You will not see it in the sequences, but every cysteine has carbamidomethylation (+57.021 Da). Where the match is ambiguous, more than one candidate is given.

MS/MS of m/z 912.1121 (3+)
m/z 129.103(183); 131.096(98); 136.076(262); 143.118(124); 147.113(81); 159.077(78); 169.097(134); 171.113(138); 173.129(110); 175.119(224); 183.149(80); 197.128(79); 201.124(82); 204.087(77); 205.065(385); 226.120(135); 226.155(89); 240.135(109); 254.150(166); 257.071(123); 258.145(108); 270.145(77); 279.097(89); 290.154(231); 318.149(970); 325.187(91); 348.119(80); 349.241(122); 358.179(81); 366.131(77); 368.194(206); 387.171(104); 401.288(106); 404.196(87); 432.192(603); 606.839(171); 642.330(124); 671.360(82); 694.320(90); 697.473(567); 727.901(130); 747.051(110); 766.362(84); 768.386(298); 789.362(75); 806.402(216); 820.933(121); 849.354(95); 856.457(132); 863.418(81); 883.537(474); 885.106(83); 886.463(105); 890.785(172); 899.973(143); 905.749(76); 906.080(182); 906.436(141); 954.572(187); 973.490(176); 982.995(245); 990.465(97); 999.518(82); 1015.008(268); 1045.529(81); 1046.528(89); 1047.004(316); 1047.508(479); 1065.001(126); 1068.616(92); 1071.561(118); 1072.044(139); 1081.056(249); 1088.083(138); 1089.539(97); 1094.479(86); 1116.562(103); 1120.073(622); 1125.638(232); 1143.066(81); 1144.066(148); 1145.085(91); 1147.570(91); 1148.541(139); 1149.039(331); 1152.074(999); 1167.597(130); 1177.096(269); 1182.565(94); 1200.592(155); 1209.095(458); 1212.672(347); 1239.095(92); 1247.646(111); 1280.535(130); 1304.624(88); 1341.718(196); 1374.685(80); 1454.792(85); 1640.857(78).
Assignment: M(+15.99)GINPIM(+15.99)M(+15.99)SAGELESGNAGEPAKLIR [99%]
Elemental formula: C113H192N32O40S3; Calculated mass: 2733.3136 Da; Error: +0.3 ppm; Intensity explained: 65%; Cleavages seen: 18 of 25; From protein: Ribulose bisphosphate carboxylase/oxygenase activase, chloroplastic (RCA, P10896); Residues: 182-207; Protein's organism: Arabidopsis thaliana
Identified fragments: 175.119 is y(1)+, 401.288 is y(3)+, 697.473 is y(6)+, 349.241 is y(6)++, 883.537 is y(8)+, 954.572 is y(9)+, 1068.616 is y(10)+, 1125.638 is y(11)+, 1212.672 is y(12)+, 606.839 is y(12)++, 1341.718 is y(13)+, 671.360 is y(13)++, 1454.792 is y(14)+, 727.901 is y(14)++, 1640.857 is y(16)+, 820.933 is y(16)++, 856.457 is y(17)++, 899.973 is y(18)++, 973.490 is y(19)++, 1047.004 is y(20)++, 1152.074 is y(22)++, 1209.095 is y(23)++, 806.402 is y(23)+++, 205.065 is b(2)+, 318.149 is b(3)+, 432.192 is b(4)+, 642.330 is b(6)+, 789.362 is b(7)+, 1094.479 is b(10)+, 1280.535 is b(12)+, 1015.008 is y(20)-CH4SO++, 1120.073 is y(22)-CH4SO++, 1143.066 is y(22)-H2O++, 1177.096 is y(23)-CH4SO++, 1200.592 is y(23)-NH3++, 254.150 is b(3)-CH4SO+, 368.194 is b(4)-CH4SO+, 290.154 is a(3)+, 404.196 is a(4)+, 890.785 is parent-CH4SO+++, 906.436 is parent-NH3+++, 143.118 is int(GI-CO), 159.077 is int(SA), 169.097 is int(PA), 171.113 is int(GI), 325.187 is int(INP), 358.179 is int(PIM(+15.99)), 1047.508 is y(20)++ 13C

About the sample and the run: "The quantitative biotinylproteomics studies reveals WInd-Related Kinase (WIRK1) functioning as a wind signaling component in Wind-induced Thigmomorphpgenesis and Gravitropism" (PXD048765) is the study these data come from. Organism of origin: Arabidopsis thaliana. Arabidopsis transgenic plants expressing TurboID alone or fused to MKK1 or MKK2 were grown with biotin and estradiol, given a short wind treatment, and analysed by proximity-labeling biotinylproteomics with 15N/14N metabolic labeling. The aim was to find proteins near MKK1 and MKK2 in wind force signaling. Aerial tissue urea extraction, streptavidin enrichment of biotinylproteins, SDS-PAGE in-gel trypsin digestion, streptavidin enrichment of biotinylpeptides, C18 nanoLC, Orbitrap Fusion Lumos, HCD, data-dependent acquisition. Conditions of this sample: material: aerial parts; treatment: wind 4 m/s for 5 min; genotype: MKK2-TurboID transgenic. Which instrument? Orbitrap Fusion Lumos.